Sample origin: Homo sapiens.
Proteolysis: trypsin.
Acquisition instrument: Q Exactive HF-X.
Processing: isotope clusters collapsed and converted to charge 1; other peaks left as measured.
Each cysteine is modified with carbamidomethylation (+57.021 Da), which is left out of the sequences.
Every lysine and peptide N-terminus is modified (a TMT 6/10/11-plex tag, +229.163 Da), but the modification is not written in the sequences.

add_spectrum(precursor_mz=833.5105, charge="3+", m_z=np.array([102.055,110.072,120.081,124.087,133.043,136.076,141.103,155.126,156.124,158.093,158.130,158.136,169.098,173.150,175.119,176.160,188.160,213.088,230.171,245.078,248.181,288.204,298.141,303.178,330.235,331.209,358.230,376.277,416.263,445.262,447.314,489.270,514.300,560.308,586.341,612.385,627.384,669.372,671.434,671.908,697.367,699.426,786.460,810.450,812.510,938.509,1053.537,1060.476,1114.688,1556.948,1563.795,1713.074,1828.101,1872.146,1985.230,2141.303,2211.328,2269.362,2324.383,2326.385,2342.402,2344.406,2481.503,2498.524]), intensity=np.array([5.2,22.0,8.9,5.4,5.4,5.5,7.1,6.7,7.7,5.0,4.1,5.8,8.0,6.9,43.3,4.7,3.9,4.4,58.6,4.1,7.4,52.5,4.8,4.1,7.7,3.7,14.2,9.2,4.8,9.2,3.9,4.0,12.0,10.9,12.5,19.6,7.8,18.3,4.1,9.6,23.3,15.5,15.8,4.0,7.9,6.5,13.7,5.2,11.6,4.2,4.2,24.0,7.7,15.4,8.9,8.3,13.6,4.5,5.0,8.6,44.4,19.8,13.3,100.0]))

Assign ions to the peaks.
2498.524 prec, 230.171 tag ion, 288.204 y2, 175.119 y1, 1713.074 y10, 786.460 b5, 1872.146 b10, 358.230 b1, 2211.328 b13, 514.300 y4, 445.262 b2, 1985.230 b11, 2141.303 y14, 627.384 y5, 330.235 a1, 1828.101 y11, 102.055 Imm-E, 158.093 y1-NH3, 671.434 b4

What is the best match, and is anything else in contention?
{"QSIIDLKEKEIPELR": "very strong"}

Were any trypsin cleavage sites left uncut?
Yes: after K7 and K9 (2 in all).

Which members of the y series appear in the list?
y1, y2, y4, y5, y10, y11 and y14.

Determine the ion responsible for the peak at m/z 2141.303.
mz=2141.303; ion=y14; description=the last 14 residues (SIIDLKEKEIPELR), charge 1+

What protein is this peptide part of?
DNA repair protein RAD50 (RAD50, Q92878), residues 737 to 751.